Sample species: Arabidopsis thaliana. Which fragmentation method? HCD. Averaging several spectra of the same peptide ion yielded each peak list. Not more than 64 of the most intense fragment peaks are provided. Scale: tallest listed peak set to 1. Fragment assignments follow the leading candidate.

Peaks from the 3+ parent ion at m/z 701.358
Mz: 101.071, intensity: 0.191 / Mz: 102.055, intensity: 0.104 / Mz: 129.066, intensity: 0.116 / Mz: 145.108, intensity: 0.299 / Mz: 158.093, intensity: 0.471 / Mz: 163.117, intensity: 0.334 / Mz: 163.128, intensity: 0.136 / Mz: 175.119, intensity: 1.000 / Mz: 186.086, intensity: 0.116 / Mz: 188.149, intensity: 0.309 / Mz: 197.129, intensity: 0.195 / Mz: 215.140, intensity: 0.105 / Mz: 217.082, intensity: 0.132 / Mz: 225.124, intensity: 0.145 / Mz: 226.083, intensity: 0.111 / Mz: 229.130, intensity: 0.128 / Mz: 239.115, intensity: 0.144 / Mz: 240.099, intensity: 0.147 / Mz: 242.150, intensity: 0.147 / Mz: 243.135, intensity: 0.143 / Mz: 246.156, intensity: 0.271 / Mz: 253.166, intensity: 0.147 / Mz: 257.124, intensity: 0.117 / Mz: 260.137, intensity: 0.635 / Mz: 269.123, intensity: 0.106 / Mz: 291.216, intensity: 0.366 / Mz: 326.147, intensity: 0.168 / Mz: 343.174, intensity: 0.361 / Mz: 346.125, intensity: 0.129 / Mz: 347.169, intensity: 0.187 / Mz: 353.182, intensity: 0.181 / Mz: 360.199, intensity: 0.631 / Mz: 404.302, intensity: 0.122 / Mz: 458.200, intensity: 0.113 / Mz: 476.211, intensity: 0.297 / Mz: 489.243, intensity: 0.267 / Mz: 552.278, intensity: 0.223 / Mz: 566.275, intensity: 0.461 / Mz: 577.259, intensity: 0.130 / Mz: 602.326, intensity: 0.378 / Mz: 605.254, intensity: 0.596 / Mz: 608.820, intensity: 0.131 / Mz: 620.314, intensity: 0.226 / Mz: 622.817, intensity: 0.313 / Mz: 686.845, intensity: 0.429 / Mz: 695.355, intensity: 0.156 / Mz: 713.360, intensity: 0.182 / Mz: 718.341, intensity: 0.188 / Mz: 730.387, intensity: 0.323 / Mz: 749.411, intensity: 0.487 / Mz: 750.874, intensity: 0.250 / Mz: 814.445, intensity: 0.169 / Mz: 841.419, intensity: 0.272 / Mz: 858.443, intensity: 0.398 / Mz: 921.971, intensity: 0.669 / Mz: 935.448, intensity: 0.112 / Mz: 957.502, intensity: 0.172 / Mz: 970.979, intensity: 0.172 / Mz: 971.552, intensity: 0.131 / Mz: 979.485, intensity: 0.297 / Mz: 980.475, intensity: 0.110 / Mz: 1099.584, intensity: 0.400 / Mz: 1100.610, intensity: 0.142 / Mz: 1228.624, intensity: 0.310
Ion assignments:
y1 +R 175.119
y2 +A 246.156
y3 +N 360.199
y4 +E 489.243
y5 +L 602.326
y6 +Q 730.387
y7 +Q 858.443
y10 +GAI 1099.584
y11 +E 1228.624
y13++ +LR 749.411
y16++ +SEE 921.971
b1 +(itraq4)-N(deam) 260.137
b2 +S 347.169
b3 +E 476.211
b4 +E 605.254
b5 +L 718.341
b9++ 566.275
b10++ +I 622.817
b11++ +Q 686.845
b12++ +Q 750.874
y1-NH3 158.093
y2-NH3 229.130
y3-NH3 343.174
y6-NH3 713.360
y7-NH3 841.419
b3-H2O 458.200
a4 577.259
precursor-H2O+++ 695.355
int. GA 129.066
int. NA 186.086
int. EL-CO 215.140
int. SE 217.082
int. EL-H2O 225.124
int. IQ 242.150
int. EL 243.135
int. QQ 257.124
int. SEE 346.125
imm Q 101.071
imm E 102.055
whole tag 145.108
Top candidate: (itraq4)-N(deam)SEELREGAIQQLENAR [almost certain]
PTMs: an iTRAQ 4-plex tag on the N-terminus and deamidation on N1 | Elemental formula: C83[13C]3H144N27[15N]O33 | From protein: ATP synthase subunit b, chloroplastic (atpF, P56759) | Position in protein: 66-82 | Order taken from the database: G8-A9